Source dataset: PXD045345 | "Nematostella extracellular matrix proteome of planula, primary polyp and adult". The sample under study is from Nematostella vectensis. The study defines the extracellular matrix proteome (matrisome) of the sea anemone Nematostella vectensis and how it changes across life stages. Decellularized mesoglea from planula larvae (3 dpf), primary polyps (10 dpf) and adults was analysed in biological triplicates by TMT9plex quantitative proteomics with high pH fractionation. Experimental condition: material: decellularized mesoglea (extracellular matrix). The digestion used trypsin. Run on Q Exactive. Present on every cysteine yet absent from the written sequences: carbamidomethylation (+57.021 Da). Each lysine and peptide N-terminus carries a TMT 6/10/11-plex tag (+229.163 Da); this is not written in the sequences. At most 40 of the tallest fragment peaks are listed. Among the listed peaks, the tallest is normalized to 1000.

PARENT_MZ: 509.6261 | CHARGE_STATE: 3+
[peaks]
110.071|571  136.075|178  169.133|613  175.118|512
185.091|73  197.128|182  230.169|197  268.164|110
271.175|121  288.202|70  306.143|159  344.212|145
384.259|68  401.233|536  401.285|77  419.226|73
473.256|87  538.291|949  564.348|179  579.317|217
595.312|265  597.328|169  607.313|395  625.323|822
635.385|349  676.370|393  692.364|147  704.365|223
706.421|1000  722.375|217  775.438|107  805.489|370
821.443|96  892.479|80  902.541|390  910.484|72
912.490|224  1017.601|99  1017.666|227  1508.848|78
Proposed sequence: NGHSPVAAYLLR (0.99)
Molecular formula: C66[13C]4H112N19[15N]O18; Precursor mass error: -0.2 ppm; Matched intensity: 83%; Backbone bonds with an ion: 11 of 11; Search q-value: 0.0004; Protein's organism: Nematostella vectensis; Order not fixed by the main ion series: none
Fragment ions:
706.421,y6
538.291,b3
625.323,b4
169.133,PV-CO internal
110.071,H immonium
401.233,b2
175.118,y1
607.313,b4-H2O
902.541,y8
805.489,y7
635.385,y5
704.365,b5-H2O
722.375,b5
230.169,tag ion
197.128,PV internal
564.348,y4
136.075,Y immonium
597.328,a4
306.143,AAY internal
344.212,b1
271.175,y2-NH3
268.164,PVA internal
821.443,b6
473.256,b8-H2O++
892.479,b7
401.285,y3
419.226,AAYL internal
185.091,SP internal
288.202,y2
384.259,y3-NH3